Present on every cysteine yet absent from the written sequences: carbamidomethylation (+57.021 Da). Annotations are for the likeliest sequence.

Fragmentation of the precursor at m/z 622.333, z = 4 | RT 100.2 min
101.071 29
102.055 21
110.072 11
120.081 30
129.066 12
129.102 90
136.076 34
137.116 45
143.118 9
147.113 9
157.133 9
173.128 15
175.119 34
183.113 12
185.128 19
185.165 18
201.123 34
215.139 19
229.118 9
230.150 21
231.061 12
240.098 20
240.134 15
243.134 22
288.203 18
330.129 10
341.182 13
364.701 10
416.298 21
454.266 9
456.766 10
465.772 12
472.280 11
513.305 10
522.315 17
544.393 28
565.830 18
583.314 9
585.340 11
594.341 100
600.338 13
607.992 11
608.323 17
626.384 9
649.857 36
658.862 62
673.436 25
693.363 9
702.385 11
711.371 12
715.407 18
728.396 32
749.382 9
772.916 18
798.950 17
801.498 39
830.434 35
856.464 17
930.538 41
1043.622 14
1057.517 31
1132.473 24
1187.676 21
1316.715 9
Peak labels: {"y10++": 594.34, "y11++": 658.86, "y7": 930.54, "y6": 801.50, "y11-H2O++": 649.86, "y14++": 830.43, "y1": 175.12, "int. SL": 201.12, "b6": 728.40, "b9": 1057.52, "Imm-Q": 101.07, "y4": 544.39, "y5": 673.44, "int. LE": 243.13, "Imm-E": 102.06, "b2": 230.15, "y10": 1187.68, "y3": 416.30, "int. LE-CO": 215.14, "y9++": 565.83, "y12++": 715.41, "y13++": 772.92, "y2": 288.20, "y8++": 522.32, "int. SL-CO": 173.13, "y8": 1043.62, "b5": 600.34, "int. DD": 231.06, "b6-NH3": 711.37, "int. SL-H2O": 183.11, "y7++": 465.77, "b4": 472.28, "y10-H2O++": 585.34, "y7-H2O++": 456.77, "int. VDD": 330.13, "y8-H2O++": 513.31, "b6++": 364.70, "b4-H2O": 454.27, "int. DL": 229.12, "b5-NH3": 583.31, "y11": 1316.72}
Rank 1: TKLEQQVDDLEGSLEQEKKLR, probability 98%
PTMs: none; Molecular formula: C105H180N30O39; Theoretical neutral mass: 2485.3024 Da; Explained intensity: 67%; Bonds covered: 18 of 20; Protein: Myosin-8 (MYH8, P13535); Location: 1028-1048; Organism: Homo sapiens

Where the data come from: Biological source: Homo sapiens. Cleaved with trypsin. Which fragmentation method? HCD.